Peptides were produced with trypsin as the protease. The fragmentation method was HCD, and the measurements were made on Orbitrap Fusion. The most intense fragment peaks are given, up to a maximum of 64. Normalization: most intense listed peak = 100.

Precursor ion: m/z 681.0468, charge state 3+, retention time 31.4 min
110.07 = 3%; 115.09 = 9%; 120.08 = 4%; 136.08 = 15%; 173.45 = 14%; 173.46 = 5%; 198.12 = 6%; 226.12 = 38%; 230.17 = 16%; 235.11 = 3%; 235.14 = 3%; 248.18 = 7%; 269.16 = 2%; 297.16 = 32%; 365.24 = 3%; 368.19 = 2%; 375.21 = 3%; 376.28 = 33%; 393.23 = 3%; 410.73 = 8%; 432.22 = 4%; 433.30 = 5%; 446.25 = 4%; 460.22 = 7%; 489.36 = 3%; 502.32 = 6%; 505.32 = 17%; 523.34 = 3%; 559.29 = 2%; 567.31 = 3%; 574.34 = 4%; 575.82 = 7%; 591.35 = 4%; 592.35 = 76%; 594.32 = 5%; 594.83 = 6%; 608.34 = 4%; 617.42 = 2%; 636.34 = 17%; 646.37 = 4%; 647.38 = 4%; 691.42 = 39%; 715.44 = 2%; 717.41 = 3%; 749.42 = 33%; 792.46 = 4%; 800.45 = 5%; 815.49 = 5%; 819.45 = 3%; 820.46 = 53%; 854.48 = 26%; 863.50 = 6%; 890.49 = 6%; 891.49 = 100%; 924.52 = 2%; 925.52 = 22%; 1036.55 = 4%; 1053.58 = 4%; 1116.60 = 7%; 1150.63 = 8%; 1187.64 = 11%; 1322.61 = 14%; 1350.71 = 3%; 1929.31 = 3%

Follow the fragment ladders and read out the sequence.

Precursor m/z 681.0468 at 3+ works out to 2040.119 Da neutral mass.

Series: y; read from: C-terminus; start: water plus a proton (19.018):
y1 376.28: +357.26 = K(+229.16)
y2 505.32: +129.04 = E
y3 592.35: +87.03 = S
y4 691.42: +99.07 = V
y5 854.48: +163.06 = Y
y6 925.52: +71.04 = A
y7 1053.58: +128.06 = Q
y8 1150.63: +97.05 = P
From the last y ion up to MH+: 890.50 = a gap, not read here

b series, reading in from the N-terminus, initial value a proton (1.007):
b1 393.23: +392.22 = Y with the terminal +229.16
b3 636.34: +243.11 = possibly G + W
b4 749.42: +113.08 = L/I
b5 820.46: +71.04 = A
b6 891.49: +71.03 = A
b8 1116.60: +225.11 = possibly P + Q
b9 1187.64: +71.04 = A
b10 1350.71: +163.07 = Y

These steps get as far as (tmt)-Y(243.11 Da)LAAPQAYVSEK(tmt), leaving the gaps open. Any L could be I.

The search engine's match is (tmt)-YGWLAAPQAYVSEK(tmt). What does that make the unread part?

- GW: calculated 243.101, observed 243.11
Its calculated mass is 2040.109 Da, and the precursor gives 2040.119.

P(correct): 0.99
Identified fragments:
ion	m/z
b6	891.49
y3	592.35
b5	820.46
y4	691.42
internal PQ	226.12
y1	376.28
b4	749.42
internal APQ	297.16
y5	854.48
y6	925.52
y2	505.32
b3	636.34
tag ion	230.17
imm(Y)	136.08
b9	1187.64
y8	1150.63
internal PQAY	460.22
b8	1116.60
y8 2+	575.82
a6	863.50
internal PQ-CO	198.12
a3	608.34
y7	1053.58
y3-H2O	574.34
a5	792.46
y7-NH3	1036.55
b1	393.23
b10	1350.71
y8-NH3 2+	567.31
internal AY	235.11
a1	365.24
internal AAPQ	368.19
internal PQAYV	559.29